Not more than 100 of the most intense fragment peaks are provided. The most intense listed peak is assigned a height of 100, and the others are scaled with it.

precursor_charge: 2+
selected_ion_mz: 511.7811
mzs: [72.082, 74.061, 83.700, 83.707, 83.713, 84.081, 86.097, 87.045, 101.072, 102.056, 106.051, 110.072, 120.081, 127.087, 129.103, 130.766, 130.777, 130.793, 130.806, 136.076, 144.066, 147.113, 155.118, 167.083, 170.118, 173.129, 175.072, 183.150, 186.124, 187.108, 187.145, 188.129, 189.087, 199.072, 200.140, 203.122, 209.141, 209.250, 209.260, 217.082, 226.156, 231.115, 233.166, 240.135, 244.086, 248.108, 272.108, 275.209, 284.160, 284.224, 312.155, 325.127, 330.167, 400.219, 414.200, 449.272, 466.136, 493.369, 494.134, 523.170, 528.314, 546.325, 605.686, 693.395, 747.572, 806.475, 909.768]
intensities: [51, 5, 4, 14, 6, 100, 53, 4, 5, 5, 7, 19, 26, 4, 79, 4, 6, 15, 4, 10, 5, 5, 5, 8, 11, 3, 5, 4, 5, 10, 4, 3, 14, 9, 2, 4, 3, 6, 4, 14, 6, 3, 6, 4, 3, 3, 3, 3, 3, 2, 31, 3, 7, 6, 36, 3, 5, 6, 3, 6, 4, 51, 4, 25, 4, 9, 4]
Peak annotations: 74.061 (immonium T), 84.081 (immonium K-NH3), 86.097 (immonium L/I), 120.081 (immonium F), 129.103 (y1-H2O), 147.113 (y1), 189.087 (a2), 199.072 (b2-H2O), 217.082 (b2), 275.209 (y2), 312.155 (b3-H2O), 330.167 (b3), 400.219 (int(PSSK)), 449.272 (y4), 528.314 (y5-H2O), 546.325 (y5), 693.395 (y6), 806.475 (y7)
Peptide call: DTLFPSSKK
Confidence: very high, 99%
Modifications: none | Mass error: +3.2 ppm | Intensity explained: 56% | Source protein: Chromosome alignment-maintaining phosphoprotein 1 (CHAMP1, Q96JM3) | Position in protein: 610-618 | Organism: Homo sapiens | Neutral mass: 1021.548 Da | Order taken from the database: D1-T2

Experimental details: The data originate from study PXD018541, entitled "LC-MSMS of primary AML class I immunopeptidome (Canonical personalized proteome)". Taxonomy: Homo sapiens. The sample: material: leukemic blasts; clinical group: acute myeloid leukemia; extract: MHC class I peptides. Digestion protocol: none (no protease). Recorded on Q Exactive HF.